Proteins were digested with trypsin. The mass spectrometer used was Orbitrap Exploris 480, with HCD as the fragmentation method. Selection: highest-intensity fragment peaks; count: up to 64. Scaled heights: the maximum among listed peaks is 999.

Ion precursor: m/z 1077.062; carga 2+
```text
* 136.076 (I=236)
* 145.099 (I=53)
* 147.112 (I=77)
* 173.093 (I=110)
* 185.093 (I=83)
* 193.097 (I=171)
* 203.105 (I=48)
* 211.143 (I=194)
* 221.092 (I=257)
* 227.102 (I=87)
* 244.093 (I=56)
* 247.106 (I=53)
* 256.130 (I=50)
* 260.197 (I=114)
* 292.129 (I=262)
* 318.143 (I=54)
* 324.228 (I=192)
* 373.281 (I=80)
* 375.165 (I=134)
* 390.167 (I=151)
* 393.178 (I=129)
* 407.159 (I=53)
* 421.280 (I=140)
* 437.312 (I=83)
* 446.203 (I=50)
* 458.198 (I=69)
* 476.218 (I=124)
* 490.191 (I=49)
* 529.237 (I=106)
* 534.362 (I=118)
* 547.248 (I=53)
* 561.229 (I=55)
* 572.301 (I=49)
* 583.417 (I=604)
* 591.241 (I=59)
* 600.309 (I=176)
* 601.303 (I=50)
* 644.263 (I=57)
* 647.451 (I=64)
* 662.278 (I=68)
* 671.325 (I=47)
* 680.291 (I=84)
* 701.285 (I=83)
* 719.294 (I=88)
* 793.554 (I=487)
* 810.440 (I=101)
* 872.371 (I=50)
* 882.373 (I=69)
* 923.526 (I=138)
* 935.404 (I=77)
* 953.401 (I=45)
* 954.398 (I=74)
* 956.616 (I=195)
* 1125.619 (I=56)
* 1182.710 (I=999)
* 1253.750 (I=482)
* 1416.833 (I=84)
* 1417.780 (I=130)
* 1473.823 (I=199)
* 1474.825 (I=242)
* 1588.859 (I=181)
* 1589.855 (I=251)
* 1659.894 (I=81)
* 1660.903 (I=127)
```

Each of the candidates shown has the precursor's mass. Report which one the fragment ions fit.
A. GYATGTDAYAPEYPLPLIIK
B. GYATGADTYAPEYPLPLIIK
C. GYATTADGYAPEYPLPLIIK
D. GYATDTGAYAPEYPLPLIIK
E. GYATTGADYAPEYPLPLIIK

C: GYATTADGYAPEYPLPLIIK. How many b and y ions does each candidate match? 12 for A, 12 for B, 15 for C, 12 for D and 13 for E.

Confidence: 0.99
Explained peaks:
Y immonium: 136.076
internal AT-CO: 145.099
y1: 147.112
internal AT: 173.093
a2: 193.097
internal PL: 211.143
b2: 221.092
internal PE: 227.102
internal ADG: 244.093
y2: 260.197
b3: 292.129
internal LPL: 324.228
y3: 373.281
b4-H2O: 375.165
internal PEY: 390.167
b4: 393.178
internal ADGY: 407.159
internal PLPL: 421.280
internal LPLI: 437.312
b5-H2O: 476.218
internal PLPLI: 534.362
b6-H2O: 547.248
y5: 583.417
internal PLPLII: 647.451
b7-H2O: 662.278
b7: 680.291
b8-H2O: 719.294
y7: 793.554
b10-H2O: 953.401
y8: 956.616
y10: 1182.710
y11: 1253.750
y13: 1473.823
y13 isotope: 1474.825
y14: 1588.859
y14 isotope: 1589.855
y15: 1659.894
y15 isotope: 1660.903